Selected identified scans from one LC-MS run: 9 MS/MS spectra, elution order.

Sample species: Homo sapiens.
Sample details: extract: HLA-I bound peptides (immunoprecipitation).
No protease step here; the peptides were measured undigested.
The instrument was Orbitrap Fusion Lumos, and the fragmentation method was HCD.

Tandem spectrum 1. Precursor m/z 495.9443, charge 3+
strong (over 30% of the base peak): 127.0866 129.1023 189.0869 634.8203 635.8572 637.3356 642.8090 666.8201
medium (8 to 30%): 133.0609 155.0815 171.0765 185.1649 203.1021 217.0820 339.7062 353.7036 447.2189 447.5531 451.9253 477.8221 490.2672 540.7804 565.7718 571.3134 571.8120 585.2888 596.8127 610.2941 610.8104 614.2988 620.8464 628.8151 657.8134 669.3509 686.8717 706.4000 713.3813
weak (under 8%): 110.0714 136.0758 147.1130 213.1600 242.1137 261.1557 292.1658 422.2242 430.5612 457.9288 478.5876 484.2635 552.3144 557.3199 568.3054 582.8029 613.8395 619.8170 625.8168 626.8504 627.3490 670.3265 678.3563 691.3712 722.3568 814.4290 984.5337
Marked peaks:
| m/z | ion |
|---|---|
| 133.0609 | y1 +N |
| 261.1557 | y2 +K |
| 552.3144 | y4 +KY |
| 637.3356 | y10++ |
| 686.8717 | y11++ +V |
| 213.1600 | b2 +IV |
| 706.4000 | b6 |
| 353.7036 | b6++ |
| 678.3563 | y11-NH3++ |
| 185.1649 | a2 |
| 490.2672 | parent-NH3+++ |
| 110.0714 | imm H |
| 136.0758 | imm Y |
Plausible peptides: {"IVAREHIDKYKN": 0.99}
Modified residues: none
Chemical formula: C66H108N20O19
Intensity explained: 19%
Order not fixed by the main ion series: A3-H6, I7-D8, K9-Y10

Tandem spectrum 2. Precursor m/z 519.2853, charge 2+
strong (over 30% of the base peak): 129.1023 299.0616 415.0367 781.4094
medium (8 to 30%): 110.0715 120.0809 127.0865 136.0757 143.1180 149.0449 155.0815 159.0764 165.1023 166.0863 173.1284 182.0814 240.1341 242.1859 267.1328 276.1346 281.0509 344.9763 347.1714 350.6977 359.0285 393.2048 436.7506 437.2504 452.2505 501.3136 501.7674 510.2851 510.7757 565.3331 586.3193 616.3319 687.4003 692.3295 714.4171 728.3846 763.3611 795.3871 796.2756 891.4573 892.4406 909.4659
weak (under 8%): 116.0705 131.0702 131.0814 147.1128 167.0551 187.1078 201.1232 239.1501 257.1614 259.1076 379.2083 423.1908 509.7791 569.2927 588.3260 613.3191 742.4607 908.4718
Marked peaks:
| m/z | ion |
|---|---|
| 166.0863 | y1 +F |
| 267.1328 | y2 +T |
| 452.2505 | y4 +KG |
| 565.3331 | y5 +L |
| 781.4094 | y7 +SE |
| 909.4659 | y8 +Q |
| 257.1614 | b2 +KQ |
| 586.3193 | b5 +SEL |
| 714.4171 | b6 +K |
| 436.7506 | b8++ +GT |
| 891.4573 | y8-H2O |
| 892.4406 | y8-NH3 |
| 239.1501 | b2-H2O |
| 240.1341 | b2-NH3 |
| 569.2927 | b5-NH3 |
| 510.2851 | parent-H2O++ |
| 510.7757 | parent-NH3++ |
| 120.0809 | imm F |
Plausible peptides: {"KQSELKGTF": 0.99}
Modified residues: none
Chemical formula: C46H76N12O15
Intensity explained: 31%
Order not fixed by the main ion series: S3-E4

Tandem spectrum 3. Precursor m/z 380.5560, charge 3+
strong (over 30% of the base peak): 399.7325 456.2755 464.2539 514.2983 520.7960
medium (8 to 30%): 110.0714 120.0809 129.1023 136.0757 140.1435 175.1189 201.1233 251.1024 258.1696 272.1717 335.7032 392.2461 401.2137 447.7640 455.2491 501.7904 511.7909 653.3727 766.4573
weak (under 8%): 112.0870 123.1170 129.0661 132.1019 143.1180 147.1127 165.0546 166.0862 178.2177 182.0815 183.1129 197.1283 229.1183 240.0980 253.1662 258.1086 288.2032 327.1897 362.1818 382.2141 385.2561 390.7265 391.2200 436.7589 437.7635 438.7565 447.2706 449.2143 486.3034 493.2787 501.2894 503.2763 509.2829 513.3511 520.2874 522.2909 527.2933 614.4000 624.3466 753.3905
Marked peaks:
| m/z | ion |
|---|---|
| 132.1019 | y1 +L |
| 288.2032 | y2 +R |
| 514.2983 | y4 +PE |
| 335.7032 | y5++ +R |
| 392.2461 | y6++ +L |
| 456.2755 | y7++ +Q |
| 520.7960 | y8++ +E |
| 229.1183 | b2 +VE |
| 653.3727 | y5-NH3 |
| 327.1897 | y5-NH3++ |
| 766.4573 | y6-NH3 |
| 447.2706 | y7-H2O++ |
| 447.7640 | y7-NH3++ |
| 511.7909 | y8-H2O++ |
| 201.1233 | a2 |
| 527.2933 | int EQLR |
| 112.0870 | imm R-NH3 |
Plausible peptides: {"VEQLRPERL": 0.99}
Modified residues: none
Chemical formula: C49H86N16O15
Intensity explained: 40%
Order not fixed by the main ion series: P6-E7

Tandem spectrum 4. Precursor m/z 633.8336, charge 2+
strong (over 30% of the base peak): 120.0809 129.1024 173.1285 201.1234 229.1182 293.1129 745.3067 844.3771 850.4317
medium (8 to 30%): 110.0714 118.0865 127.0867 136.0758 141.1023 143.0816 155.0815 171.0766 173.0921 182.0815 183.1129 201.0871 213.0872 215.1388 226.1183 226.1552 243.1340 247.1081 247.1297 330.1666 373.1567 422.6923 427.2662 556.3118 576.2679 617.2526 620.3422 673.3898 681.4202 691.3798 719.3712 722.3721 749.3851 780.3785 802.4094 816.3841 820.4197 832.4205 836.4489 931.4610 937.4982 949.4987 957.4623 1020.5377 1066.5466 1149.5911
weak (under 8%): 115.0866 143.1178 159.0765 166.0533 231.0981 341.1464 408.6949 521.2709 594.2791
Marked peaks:
| m/z | ion |
|---|---|
| 118.0865 | y1 +V |
| 247.1297 | y2 +E |
| 673.3898 | y6 |
| 836.4489 | y7 +Y |
| 937.4982 | y8 +T |
| 1066.5466 | y9 +E |
| 201.1234 | b2 +SL |
| 330.1666 | b3 +E |
| 594.2791 | b5 +TY |
| 722.3721 | b6 +K |
| 850.4317 | b7 +Q |
| 949.4987 | b8 +V |
| 1020.5377 | b9 +A |
| 1149.5911 | b10 +E |
| 229.1182 | y2-H2O |
| 183.1129 | b2-H2O |
| 576.2679 | b5-H2O |
| 832.4205 | b7-H2O |
| 173.1285 | a2 |
| 173.0921 | int AE-CO |
| 201.0871 | int AE |
| 213.0872 | int ET-H2O |
| 215.1388 | int LE-CO |
| 231.0981 | int ET |
| 243.1340 | int LE |
| 427.2662 | int KQVA |
| 521.2709 | int TYKQ |
| 136.0758 | imm Y |
Plausible peptides: {"SLETYKQVAEV": 0.99}
Modified residues: none
Chemical formula: C56H91N13O20
Intensity explained: 52%
Order not fixed by the main ion series: S1-L2

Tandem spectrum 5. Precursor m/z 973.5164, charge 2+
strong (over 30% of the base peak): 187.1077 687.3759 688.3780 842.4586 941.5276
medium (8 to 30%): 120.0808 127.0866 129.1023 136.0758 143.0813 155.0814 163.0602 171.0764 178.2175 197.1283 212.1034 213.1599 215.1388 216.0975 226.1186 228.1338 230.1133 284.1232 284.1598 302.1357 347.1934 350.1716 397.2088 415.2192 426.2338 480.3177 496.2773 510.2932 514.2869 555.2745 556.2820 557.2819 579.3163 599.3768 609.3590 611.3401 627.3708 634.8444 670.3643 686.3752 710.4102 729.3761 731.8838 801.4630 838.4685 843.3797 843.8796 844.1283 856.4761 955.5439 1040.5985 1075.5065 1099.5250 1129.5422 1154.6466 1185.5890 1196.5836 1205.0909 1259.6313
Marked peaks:
| m/z | ion |
|---|---|
| 187.1077 | y2 +PA |
| 350.1716 | y3 +Y |
| 729.3761 | b7 |
| 842.4586 | b8 +I |
| 941.5276 | b9 +V |
| 1040.5985 | b10 +V |
| 1154.6466 | b11 +N |
| 634.8444 | b12++ +N |
| 670.3643 | b13++ +A |
| 397.2088 | b4-NH3 |
| 212.1034 | int AGT-H2O |
| 230.1133 | int AGT |
| 136.0758 | imm Y |
Plausible peptides: {"KEVGDVTIVVNNAGTVYPA": 0.99}
Modified residues: none
Chemical formula: C86H140N22O29
Intensity explained: 30%
Order not fixed by the main ion series: K1-T7, G14-V16, P18-A19

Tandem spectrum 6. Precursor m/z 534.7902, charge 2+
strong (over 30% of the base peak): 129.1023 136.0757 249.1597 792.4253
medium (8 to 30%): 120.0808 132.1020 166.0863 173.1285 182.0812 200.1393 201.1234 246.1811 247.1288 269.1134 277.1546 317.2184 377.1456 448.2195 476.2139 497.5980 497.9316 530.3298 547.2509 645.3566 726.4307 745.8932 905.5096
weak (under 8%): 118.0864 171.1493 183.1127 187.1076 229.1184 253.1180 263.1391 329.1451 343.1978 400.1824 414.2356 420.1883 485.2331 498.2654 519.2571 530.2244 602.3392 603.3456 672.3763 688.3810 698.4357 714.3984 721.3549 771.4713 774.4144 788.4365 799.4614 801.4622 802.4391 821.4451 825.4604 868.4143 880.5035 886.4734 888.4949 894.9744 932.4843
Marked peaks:
| m/z | ion |
|---|---|
| 118.0864 | y1 +V |
| 246.1811 | y2 +K |
| 317.2184 | y3 +A |
| 530.3298 | y5 +NV |
| 645.3566 | y6 +D |
| 792.4253 | y7 +F |
| 905.5096 | y8 +I |
| 277.1546 | b2 +YI |
| 774.4144 | y7-H2O |
| 249.1597 | a2 |
| 200.1393 | int AK |
| 329.1451 | int DNV |
| 377.1456 | int FDN |
| 400.1824 | int DNVA |
| 476.2139 | int FDNV |
| 120.0808 | imm F |
| 136.0757 | imm Y |
Plausible peptides: {"YIFDNVAKV": 0.99}
Modified residues: none
Chemical formula: C51H77N11O14
Intensity explained: 55%
Order not fixed by the main ion series: N5-V6

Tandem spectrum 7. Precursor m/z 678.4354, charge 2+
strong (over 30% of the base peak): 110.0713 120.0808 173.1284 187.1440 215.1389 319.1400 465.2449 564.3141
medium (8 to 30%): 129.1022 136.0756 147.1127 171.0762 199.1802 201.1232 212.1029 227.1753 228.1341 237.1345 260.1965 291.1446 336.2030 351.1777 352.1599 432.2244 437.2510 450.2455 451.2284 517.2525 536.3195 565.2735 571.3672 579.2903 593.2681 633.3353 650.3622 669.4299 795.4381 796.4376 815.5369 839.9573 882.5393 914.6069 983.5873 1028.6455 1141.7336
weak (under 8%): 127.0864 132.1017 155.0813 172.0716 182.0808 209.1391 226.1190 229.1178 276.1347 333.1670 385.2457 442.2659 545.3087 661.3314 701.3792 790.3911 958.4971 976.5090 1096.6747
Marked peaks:
| m/z | ion |
|---|---|
| 147.1127 | y1 +K |
| 260.1965 | y2 +L |
| 815.5369 | y7 |
| 914.6069 | y8 +V |
| 1028.6455 | y9 +N |
| 1141.7336 | y10 +L |
| 571.3672 | y10++ |
| 215.1389 | b2 +TL |
| 442.2659 | b4 +LN |
| 983.5873 | b9 |
| 1096.6747 | b10 +I |
| 129.1022 | y1-H2O |
| 187.1440 | a2 |
| 669.4299 | parent-H2O++ |
Plausible peptides: {"TLLNVSKLNILK": 0.99}
Modified residues: none
Chemical formula: C62H114N16O17
Intensity explained: 23%
Order not fixed by the main ion series: T1-L2, S6-N9

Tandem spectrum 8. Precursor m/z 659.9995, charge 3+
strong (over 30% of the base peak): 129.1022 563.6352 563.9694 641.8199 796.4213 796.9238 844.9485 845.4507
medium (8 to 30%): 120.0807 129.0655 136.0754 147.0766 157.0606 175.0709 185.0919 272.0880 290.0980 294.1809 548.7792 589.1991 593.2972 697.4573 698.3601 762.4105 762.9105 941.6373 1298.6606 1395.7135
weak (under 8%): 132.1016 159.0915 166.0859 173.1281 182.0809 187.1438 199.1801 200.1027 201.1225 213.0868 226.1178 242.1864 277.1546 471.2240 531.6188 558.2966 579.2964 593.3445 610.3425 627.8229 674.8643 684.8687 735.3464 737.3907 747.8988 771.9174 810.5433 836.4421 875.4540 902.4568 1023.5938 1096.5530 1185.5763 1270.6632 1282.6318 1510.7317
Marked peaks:
| m/z | ion |
|---|---|
| 166.0859 | y1 +F |
| 294.1809 | y2 +K |
| 593.3445 | y4 +WI |
| 747.8988 | y12++ |
| 796.4213 | y13++ +P |
| 844.9485 | y14++ +P |
| 563.6352 | y14+++ |
| 902.4568 | y15++ +D |
| 175.0709 | b2 +SS |
| 290.0980 | b3 +D |
| 277.1546 | y2-NH3 |
| 836.4421 | y14-NH3++ |
| 157.0606 | b2-H2O |
| 272.0880 | b3-H2O |
| 147.0766 | a2 |
| 471.2240 | int PPFE |
| 120.0807 | imm F |
| 159.0915 | imm W |
| 563.9694 | y14+++ iso1 |
| 796.9238 | y13++ iso1 |
| 845.4507 | y14++ iso1 |
Plausible peptides: {"SSDPPFEVRGANQWIKF": 0.90}
Modified residues: none
Chemical formula: C91H132N24O26
Intensity explained: 58%
Order not fixed by the main ion series: F6-Q13, W14-I15

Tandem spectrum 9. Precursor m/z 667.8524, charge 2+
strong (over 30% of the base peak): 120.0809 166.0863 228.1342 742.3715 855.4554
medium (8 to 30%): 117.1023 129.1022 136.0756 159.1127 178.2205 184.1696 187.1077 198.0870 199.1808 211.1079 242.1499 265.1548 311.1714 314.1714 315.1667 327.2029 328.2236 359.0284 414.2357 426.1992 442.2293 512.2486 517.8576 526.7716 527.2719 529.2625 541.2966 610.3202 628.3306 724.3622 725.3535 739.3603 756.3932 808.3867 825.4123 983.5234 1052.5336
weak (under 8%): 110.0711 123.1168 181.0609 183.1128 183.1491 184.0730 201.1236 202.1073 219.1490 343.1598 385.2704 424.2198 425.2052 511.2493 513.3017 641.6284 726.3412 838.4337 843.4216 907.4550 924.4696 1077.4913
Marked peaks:
| m/z | ion |
|---|---|
| 166.0863 | y1 +F |
| 265.1548 | y2 +V |
| 228.1342 | b2 +VQ |
| 327.2029 | b3 +V |
| 442.2293 | b4 +D |
| 541.2966 | b5 +V |
| 628.3306 | b6 +S |
| 742.3715 | b7 +N |
| 855.4554 | b8 +L |
| 983.5234 | b9 +Q |
| 211.1079 | b2-NH3 |
| 424.2198 | b4-H2O |
| 425.2052 | b4-NH3 |
| 610.3202 | b6-H2O |
| 724.3622 | b7-H2O |
| 725.3535 | b7-NH3 |
| 838.4337 | b8-NH3 |
| 1052.5336 | b10-H2O |
| 414.2357 | a4 |
| 513.3017 | a5 |
| 159.1127 | int VS-CO |
| 187.1077 | int VS |
| 242.1499 | int LQ |
| 314.1714 | int VDV |
| 315.1667 | int SNL |
| 343.1598 | int QVD |
| 120.0809 | imm F |
Plausible peptides: {"VQVDVSNLQSVF": 0.99}
Modified residues: none
Chemical formula: C59H95N15O20
Intensity explained: 62%
Order not fixed by the main ion series: V1-Q2